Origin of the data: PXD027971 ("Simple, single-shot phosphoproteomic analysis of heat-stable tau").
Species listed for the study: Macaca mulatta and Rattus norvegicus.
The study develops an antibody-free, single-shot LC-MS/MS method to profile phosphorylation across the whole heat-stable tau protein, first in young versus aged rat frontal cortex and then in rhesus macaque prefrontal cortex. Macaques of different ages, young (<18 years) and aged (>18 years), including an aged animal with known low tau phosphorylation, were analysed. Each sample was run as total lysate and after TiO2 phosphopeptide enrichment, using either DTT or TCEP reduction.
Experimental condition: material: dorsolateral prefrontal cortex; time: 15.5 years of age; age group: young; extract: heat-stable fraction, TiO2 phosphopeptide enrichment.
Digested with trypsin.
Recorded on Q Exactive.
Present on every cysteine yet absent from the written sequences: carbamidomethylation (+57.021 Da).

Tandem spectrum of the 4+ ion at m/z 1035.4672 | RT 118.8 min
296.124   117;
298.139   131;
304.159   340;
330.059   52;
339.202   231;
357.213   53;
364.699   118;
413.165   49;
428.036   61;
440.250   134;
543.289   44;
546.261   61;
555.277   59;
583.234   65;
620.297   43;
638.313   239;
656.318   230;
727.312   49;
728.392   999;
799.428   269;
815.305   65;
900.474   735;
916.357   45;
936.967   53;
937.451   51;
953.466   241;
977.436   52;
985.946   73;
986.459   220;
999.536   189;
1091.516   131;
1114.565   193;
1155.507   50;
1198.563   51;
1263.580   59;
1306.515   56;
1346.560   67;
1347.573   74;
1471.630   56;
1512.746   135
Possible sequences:
1. ESPLQTPAEDGSEELGSETSDAKST(+79.97)PTAEDVTAPLVDER: speculative
2. ESPLQTPAEDGSEELGSETSDAKS(+79.97)TPTAEDVTAPLVDER: speculative
3. ESPLQTPAEDGSEELGSETS(+79.97)DAKSTPTAEDVTAPLVDER: speculative
4. ESPLQTPAEDGSEELGS(+79.97)ETSDAKSTPTAEDVTAPLVDER: speculative
The site of the modification is ambiguous.
Neutral mass: 4137.840 Da
Peaks accounted for (best match): 296.12 b3-H2O, 298.14 internal PAE, 304.16 y2, 339.20 internal PLQ, 364.70 y6(2+), 413.17 internal PAED, 440.25 internal PLQT, 555.28 b5, 638.31 b6-H2O, 656.32 b6, 728.39 y6, 799.43 y7, 900.47 y8, 953.47 b9, 999.54 y9, 1091.52 y20(2+), 1114.57 y10, 1512.75 y14